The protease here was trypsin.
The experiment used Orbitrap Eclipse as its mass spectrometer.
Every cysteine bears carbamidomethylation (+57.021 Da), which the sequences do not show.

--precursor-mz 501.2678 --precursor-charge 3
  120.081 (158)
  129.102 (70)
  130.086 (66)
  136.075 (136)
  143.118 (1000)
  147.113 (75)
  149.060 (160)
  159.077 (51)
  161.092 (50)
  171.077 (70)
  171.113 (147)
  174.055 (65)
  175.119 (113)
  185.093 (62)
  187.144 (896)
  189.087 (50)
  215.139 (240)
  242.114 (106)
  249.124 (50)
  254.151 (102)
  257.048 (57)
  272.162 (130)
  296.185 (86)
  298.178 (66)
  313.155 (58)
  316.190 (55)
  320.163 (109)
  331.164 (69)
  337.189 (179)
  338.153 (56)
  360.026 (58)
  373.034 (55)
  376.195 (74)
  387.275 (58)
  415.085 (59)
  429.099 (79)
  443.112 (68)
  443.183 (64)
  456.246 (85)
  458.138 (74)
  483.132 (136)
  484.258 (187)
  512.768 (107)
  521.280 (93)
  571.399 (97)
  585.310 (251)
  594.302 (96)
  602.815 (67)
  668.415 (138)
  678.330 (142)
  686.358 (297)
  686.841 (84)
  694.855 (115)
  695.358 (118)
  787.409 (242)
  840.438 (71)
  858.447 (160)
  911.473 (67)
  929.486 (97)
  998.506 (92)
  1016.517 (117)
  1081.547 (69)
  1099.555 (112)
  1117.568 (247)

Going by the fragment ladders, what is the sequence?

The neutral mass is 1500.782 Da for the 3+ precursor at m/z 501.2678.

From a start of water plus a proton (19.018), the y ions read from the C-terminal end:
y1 147.113: +128.095 = K
y2 337.189: +190.076 = W(+3.99)
y3 484.258: +147.069 = F
y4 585.310: +101.052 = T
y5 686.358: +101.048 = T
y6 787.409: +101.051 = T
y7 858.447: +71.038 = A
y8 929.486: +71.039 = A
y9 1016.517: +87.031 = S
y10 1117.568: +101.051 = T
The gap from the last y ion to the whole peptide (MH+) is 384.22, which corresponds to residues left unassigned

With a proton (1.007) as the starting point, the b ladder from the N-terminus reads:
b2 171.113: +170.106 = a mass that would fit A + V, or G + L/I
b3 272.162: +101.049 = T

The complement of y 1117.568 lies 113.07 from b 272.162: L/I

Reading, N- to C-terminus: [gap 170.106]TLTSAATTTFW[Trp->Kynurenin]K (unresolved stretches are given as masses). L = Leu or Ile.

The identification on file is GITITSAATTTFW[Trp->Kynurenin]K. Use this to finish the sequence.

GI accounts for the 170.106 gap (calc. 170.106).
The whole peptide comes to 1500.782 Da, against 1500.782 measured.

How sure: 0.90
Fragment assignments: 120.08 (Imm-F), 129.10 (y(1)-18), 130.09 (y(1)-17), 143.12 (a(2)), 147.11 (y(1)), 159.08 (int SA), 171.08 (int TS-18), 171.11 (b(2)), 189.09 (int TS), 249.12 (int TF), 254.15 (b(3)-18), 272.16 (b(3)), 298.18 (int TIT-18), 316.19 (int TIT), 320.16 (y(2)-17), 331.16 (int TSAA), 337.19 (y(2)), 338.15 (int FW[Trp->Kynurenin]), 456.25 (y(8)-18^2+), 484.26 (y(3)), 585.31 (y(4)), 686.36 (y(5)), 787.41 (y(6)), 840.44 (y(7)-18), 858.45 (y(7)), 911.47 (y(8)-18), 929.49 (y(8)), 998.51 (y(9)-18), 1016.52 (y(9)), 1099.56 (y(10)-18), 1117.57 (y(10))